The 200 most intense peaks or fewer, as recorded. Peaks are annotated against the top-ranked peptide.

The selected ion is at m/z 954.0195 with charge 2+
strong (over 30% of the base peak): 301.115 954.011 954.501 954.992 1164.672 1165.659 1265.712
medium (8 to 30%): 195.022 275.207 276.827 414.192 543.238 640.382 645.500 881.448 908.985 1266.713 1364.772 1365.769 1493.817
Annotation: y2+ 275.207, b3+ 301.115, b4+ 414.192, b5+ 543.238, y5+ 640.382, precursor++ 954.011, y10+ 1164.672, y11+ 1265.712, y11+ isotope 1266.713, y12+ 1364.772, y12+ isotope 1365.769, y13+ 1493.817
Best candidate: GENIEVTPALKDHVEKK
Confidence: good, 90%
Molecular formula: C83H139N23O28
Matched intensity: 60%
Protein match: Ribosome hibernation promoting factor (hpf, A0ABM5M1D2)
Protein's organism: Bacillus atrophaeus
Order taken from the database: G1-N3, P8-D12, H13-E15

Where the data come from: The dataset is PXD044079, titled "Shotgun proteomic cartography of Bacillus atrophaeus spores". Source organism: Bacillus atrophaeus ATCC 9372. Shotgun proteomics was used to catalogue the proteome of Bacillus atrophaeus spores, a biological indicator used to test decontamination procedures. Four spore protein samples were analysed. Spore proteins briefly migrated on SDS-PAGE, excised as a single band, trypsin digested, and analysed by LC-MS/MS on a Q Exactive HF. Sample details: strain: ATCC 9372; material: spores; extract: SDS-PAGE single band, trypsin digest. The peptides come from proteins digested with trypsin. Instrument for these spectra: Q Exactive HF.